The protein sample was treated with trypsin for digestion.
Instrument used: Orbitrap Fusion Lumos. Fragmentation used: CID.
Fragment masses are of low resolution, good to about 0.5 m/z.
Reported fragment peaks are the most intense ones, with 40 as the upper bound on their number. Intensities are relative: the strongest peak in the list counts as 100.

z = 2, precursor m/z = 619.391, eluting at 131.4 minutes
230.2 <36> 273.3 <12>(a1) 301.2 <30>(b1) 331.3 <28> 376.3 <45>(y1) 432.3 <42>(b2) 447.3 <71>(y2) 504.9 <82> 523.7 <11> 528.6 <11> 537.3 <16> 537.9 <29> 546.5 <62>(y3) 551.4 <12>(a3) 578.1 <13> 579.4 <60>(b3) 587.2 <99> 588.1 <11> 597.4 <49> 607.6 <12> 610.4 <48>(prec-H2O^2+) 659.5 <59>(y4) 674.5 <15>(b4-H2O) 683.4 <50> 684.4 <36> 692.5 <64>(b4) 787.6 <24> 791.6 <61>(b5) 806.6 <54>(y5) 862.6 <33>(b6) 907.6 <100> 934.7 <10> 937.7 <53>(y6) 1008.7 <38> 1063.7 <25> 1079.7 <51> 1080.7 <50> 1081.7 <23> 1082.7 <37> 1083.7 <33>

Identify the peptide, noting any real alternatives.
[+229.1629]-AMFLVAK[+229.1629]
ID confidence: confident, 99%